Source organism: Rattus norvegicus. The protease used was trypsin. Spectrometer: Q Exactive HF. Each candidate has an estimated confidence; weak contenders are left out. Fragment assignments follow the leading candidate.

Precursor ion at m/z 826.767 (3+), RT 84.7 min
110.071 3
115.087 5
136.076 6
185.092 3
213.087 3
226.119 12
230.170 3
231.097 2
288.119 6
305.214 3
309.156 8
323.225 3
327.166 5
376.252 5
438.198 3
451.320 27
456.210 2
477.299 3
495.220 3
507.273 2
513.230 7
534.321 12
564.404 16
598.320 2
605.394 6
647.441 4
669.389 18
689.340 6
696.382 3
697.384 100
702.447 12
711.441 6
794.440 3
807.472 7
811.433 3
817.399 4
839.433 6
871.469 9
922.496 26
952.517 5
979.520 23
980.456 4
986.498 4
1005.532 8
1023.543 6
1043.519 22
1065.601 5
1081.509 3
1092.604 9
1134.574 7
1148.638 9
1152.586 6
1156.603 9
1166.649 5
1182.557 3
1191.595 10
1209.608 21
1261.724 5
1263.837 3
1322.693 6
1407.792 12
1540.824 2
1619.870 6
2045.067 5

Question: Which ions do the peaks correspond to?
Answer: 451.32 is y1 +K(+304.21) | 564.40 is y2 +L | 711.44 is y3 +M(+15.99) | 871.47 is y4 +C(+57.02) | 986.50 is y5 +D | 1043.52 is y6 +G | 1156.60 is y7 +L | 376.25 is b1 +(+304.21)-A | 477.30 is b2 +T | 534.32 is b3 +G | 697.38 is b4 +Y | 794.44 is b5 +P | 922.50 is b6 +Q | 1023.54 is b7 +T | 1152.59 is b8 +E | 1209.61 is b9 +G | 1322.69 is b10 +L | 647.44 is y3-64 | 807.47 is y4-64 | 979.52 is y6-64 | 1092.60 is y7-64 | 1005.53 is b7-18 | 1134.57 is b8-18 | 1191.60 is b9-18 | 669.39 is a4 | 213.09 is internal TE-18 | 226.12 is internal PQ | 231.10 is internal TE | 288.12 is internal TEG | 309.16 is internal PQT-18 | 327.17 is internal PQT | 456.21 is internal PQTE | 513.23 is internal PQTEG | 136.08 is imm(Y) | 305.21 is tag ion

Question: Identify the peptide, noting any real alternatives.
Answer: (+304.21)-ATGYPQTEGLLGDC(+57.02)M(+15.99)LK(+304.21)
Estimated confidence: near certain, 99%

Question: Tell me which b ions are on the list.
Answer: b1, b2, b3, b4, b5, b6, b7, b8, b9 and b10.

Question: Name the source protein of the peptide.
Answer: Endophilin-A3 (Sh3gl3, O35180), residues 83 to 99.

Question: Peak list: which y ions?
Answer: y1, y2, y3, y4, y5, y6 and y7.

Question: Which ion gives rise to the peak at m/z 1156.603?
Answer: The peak at m/z 1156.603 is y7: the last 7 residues (LGDCMLK), charge 1+.